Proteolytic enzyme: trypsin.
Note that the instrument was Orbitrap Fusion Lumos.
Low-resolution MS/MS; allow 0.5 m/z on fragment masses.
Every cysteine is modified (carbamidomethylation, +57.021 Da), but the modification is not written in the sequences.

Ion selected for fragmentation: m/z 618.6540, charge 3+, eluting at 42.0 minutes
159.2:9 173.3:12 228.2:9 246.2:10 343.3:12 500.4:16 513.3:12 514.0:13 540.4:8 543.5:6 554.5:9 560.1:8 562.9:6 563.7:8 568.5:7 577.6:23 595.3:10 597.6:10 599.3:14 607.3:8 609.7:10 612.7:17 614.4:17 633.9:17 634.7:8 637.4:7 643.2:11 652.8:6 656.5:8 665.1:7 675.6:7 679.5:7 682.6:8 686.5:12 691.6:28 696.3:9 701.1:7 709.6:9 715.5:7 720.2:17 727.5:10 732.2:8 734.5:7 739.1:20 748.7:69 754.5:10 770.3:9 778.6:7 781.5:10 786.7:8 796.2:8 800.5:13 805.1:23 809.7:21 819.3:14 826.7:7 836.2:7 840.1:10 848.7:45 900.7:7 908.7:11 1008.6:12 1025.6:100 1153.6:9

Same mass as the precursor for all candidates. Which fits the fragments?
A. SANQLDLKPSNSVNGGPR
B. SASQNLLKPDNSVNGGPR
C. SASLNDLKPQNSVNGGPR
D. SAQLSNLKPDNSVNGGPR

Candidate C: SASLNDLKPQNSVNGGPR. Matched b and y ions stand at 11 for A, 11 for B, 19 for C and 10 for D.

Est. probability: 99%
What each peak is:
500.4: y5
599.3: y6
686.5: y7
800.5: y8
1025.6: y10
513.3: y10++
1153.6: y11
577.6: y11++
633.9: y12++
691.6: y13++
748.7: y14++
805.1: y15++
848.7: y16++
159.2: b2
246.2: b3
568.5: y11-H2O++
754.5: b15-H2O++
612.7: precursor-H2O+++